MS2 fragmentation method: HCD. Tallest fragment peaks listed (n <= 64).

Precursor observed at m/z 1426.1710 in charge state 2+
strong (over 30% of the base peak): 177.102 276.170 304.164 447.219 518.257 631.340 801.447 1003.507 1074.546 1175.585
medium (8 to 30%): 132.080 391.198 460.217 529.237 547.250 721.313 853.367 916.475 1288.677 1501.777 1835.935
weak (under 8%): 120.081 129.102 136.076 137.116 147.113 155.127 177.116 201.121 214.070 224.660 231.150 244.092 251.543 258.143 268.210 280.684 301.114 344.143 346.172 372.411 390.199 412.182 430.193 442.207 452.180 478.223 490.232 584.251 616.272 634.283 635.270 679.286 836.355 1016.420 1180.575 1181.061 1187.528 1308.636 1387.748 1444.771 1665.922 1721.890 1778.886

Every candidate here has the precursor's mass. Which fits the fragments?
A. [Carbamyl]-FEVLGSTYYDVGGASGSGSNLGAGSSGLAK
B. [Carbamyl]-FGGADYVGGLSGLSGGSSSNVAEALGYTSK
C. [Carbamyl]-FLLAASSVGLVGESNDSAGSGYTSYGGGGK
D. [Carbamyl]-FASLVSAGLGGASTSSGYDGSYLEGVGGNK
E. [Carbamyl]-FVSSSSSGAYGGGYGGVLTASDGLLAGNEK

E

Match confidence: near certain, 99%
Fragment annotation: 120.081 [Imm-F]; 129.102 [y1-H2O]; 136.076 [Imm-Y]; 147.113 [y1]; 244.092 [internal NE]; 258.143 [y2-H2O]; 301.114 [internal GNE]; 390.199 [y3]; 430.193 [y4-NH3]; 447.219 [y4]; 518.257 [y5]; 631.340 [y6]; 801.447 [y8]; 853.367 [b9]; 916.475 [y9]; 1003.507 [y10]; 1016.420 [b10]; 1074.546 [y11]; 1175.585 [y12]; 1288.677 [y13]; 1387.748 [y14]; 1444.771 [y15]; 1501.777 [y16]; 1721.890 [y18]; 1778.886 [y19]; 1835.935 [y20]